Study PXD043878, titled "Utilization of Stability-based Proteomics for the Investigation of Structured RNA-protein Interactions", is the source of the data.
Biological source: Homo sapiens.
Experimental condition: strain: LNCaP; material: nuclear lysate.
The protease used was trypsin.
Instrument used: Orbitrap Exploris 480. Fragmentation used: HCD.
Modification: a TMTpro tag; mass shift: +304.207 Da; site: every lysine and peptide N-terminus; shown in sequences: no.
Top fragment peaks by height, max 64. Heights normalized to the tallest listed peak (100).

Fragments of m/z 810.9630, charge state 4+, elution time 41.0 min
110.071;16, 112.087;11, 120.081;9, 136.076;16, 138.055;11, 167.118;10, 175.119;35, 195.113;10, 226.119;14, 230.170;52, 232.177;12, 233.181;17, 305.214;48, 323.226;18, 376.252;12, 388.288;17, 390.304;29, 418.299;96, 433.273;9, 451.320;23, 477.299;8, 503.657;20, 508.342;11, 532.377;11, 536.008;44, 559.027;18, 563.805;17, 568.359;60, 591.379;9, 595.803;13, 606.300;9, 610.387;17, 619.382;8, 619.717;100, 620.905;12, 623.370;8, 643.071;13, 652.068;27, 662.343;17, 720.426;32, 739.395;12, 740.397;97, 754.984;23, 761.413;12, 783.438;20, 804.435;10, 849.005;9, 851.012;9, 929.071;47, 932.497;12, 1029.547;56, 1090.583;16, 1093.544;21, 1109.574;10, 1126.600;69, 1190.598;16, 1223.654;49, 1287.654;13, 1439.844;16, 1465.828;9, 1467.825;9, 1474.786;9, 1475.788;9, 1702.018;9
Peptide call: LPPGRKPPGPPPGPPPPQVVQM(ox)YGR
Certainty: 90%
Molecular formula: C137[13C]14H240N36[15N]4O36S
Theoretical neutral mass: 3239.8251 Da
Error: -0.7 ppm
Intensity explained: 59%
Bonds covered: 9 of 24
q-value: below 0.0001
Protein: WW domain-binding protein 11 (WBP11, Q9Y2W2)
Position in protein: 193-217
Stretches of unproven order: P2-G9, P12-G13, P17-G24
Fragment annotation: {"112.087": "Imm-R-NH3", "136.076": "Imm-Y", "175.119": "y1+", "305.214": "whole tag", "390.304": "a1+", "418.299": "b1+", "503.657": "b9+++", "536.008": "b10+++", "563.805": "y10-CH4SO++", "568.359": "b11+++", "595.803": "y10++", "606.300": "y5-CH4SO+", "619.717": "b13+++", "620.905": "b6-NH3++", "652.068": "b14+++", "754.984": "b9++", "804.435": "y7-CH4SO+", "929.071": "b13++", "932.497": "y8-CH4SO+", "1029.547": "y9-CH4SO+", "1093.544": "y9+", "1126.600": "y10-CH4SO+", "1190.598": "y10+", "1223.654": "y11-CH4SO+", "1287.654": "y11+", "1474.786": "y14-CH4SO+", "1475.788": "y14-CH4SO+ M+1"}